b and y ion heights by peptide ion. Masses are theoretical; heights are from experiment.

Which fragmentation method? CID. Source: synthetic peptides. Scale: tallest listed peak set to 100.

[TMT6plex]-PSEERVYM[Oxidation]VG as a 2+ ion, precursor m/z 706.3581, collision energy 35
m/z 619.308, Int. 100 b8(2+)
m/z 668.842, Int. 99 b9(2+)
m/z 543.298, Int. 75 b3
m/z 869.419, Int. 53 y7
m/z 672.340, Int. 32 b4
m/z 414.255, Int. 23 b2
m/z 545.790, Int. 23 b7(2+)
m/z 740.376, Int. 14 y6
m/z 464.258, Int. 13 b6(2+)
m/z 584.275, Int. 8 y5
m/z 927.510, Int. 8 b6
m/z 1090.573, Int. 8 b7
m/z 1237.608, Int. 8 b8
m/z 828.441, Int. 6 b5
m/z 485.206, Int. 5 y4
m/z 499.734, Int. 5 y8(2+)
m/z 998.461, Int. 4 y8
m/z 1085.493, Int. 4 y9
m/z 322.143, Int. 3 y3
m/z 435.213, Int. 3 y7(2+)
m/z 327.223, Int. 2 b1
m/z 370.692, Int. 2 y6(2+)

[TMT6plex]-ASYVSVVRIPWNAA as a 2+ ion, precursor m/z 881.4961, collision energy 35
m/z 801.454, Int. 100 b12(2+)
m/z 836.472, Int. 71 b6
m/z 1112.621, Int. 48 y10
m/z 650.371, Int. 42 b4
m/z 827.452, Int. 42 y7
m/z 546.324, Int. 35 b8(2+)
m/z 551.303, Int. 35 b3
m/z 744.432, Int. 32 b11(2+)
m/z 737.403, Int. 29 b5
m/z 1091.641, Int. 29 b8
m/z 1461.785, Int. 29 y13
m/z 651.393, Int. 26 b10(2+)
m/z 1204.725, Int. 26 b9
m/z 731.396, Int. 23 y13(2+)
m/z 926.521, Int. 23 y8
m/z 1211.690, Int. 23 y11
m/z 388.239, Int. 19 b2
m/z 935.540, Int. 19 b7
m/z 558.267, Int. 16 y5
m/z 1025.589, Int. 16 y9
m/z 301.207, Int. 13 b1
m/z 671.351, Int. 13 y6
m/z 687.880, Int. 13 y12(2+)
m/z 602.866, Int. 10 b9(2+)
m/z 1374.753, Int. 10 y12
m/z 513.298, Int. 6 y9(2+)
m/z 556.814, Int. 6 y10(2+)
m/z 606.348, Int. 6 y11(2+)
m/z 414.230, Int. 3 y7(2+)
m/z 1487.857, Int. 3 b11

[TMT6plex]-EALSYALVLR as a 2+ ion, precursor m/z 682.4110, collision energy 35
m/z 864.466, Int. 100 b6
m/z 977.551, Int. 90 b7
m/z 1005.609, Int. 87 y9
m/z 1076.619, Int. 65 b8
m/z 821.488, Int. 63 y7
m/z 359.213, Int. 47 b1
m/z 934.572, Int. 45 y8
m/z 430.250, Int. 44 b2
m/z 793.429, Int. 38 b5
m/z 543.334, Int. 35 b3
m/z 630.366, Int. 32 b4
m/z 1189.703, Int. 22 b9
m/z 734.456, Int. 20 y6
m/z 571.393, Int. 13 y5
m/z 500.355, Int. 6 y4
m/z 387.271, Int. 5 y3
m/z 288.203, Int. 4 y2